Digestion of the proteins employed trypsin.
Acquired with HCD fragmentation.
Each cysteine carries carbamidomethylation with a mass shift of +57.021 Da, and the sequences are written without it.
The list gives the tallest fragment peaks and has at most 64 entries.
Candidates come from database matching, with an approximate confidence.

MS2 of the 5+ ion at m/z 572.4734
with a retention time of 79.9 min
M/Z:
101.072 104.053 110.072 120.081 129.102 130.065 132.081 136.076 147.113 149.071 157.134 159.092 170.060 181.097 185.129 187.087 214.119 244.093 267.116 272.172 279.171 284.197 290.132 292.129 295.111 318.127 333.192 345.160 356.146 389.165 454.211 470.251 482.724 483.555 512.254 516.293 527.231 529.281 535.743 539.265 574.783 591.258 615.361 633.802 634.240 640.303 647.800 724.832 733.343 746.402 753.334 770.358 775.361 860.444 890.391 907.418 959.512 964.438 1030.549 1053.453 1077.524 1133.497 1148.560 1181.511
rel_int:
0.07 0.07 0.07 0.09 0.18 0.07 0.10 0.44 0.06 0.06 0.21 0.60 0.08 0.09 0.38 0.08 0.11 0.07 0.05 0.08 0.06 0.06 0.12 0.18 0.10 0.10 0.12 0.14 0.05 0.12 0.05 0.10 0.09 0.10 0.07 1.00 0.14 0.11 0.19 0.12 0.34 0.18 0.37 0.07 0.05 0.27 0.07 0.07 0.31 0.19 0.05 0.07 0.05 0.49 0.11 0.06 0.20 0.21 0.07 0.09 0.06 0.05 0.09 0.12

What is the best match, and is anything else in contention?
YQKPEEYDQLVWMAIGHQGDHWK
Conf.: almost certain
Next best: none close

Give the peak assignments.
101.072 is imm. Q, 104.053 is imm. M, 110.072 is imm. H, 129.102 is y1-H2O+, 136.076 is imm. Y, 147.113 is y1+, 157.134 is internal AI-CO, 159.092 is imm. W, 185.129 is internal AI, 244.093 is internal DQ, 290.132 is internal WM-CO, 292.129 is b2+, 318.127 is internal WM, 333.192 is y2+, 356.146 is internal PEE, 389.165 is internal WMA, 454.211 is y7++, 470.251 is y3+, 482.724 is y8++, 527.231 is b8++, 539.265 is y9++, 574.783 is y10++, 591.258 is b9++, 634.240 is internal PEEYD, 640.303 is y11++, 647.800 is b10++, 724.832 is y12-NH3++, 733.343 is y12++, 753.334 is y6-NH3+, 770.358 is y6+, 775.361 is b6+, 890.391 is y7-NH3+, 907.418 is y7+, 964.438 is y8+, 1053.453 is b8+, 1077.524 is y9+, 1148.560 is y10+, 1181.511 is b9+

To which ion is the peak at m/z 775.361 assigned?
The peak at m/z 775.361 belongs to b6+, i.e. the first 6 residues (YQKPEE), charge 1+.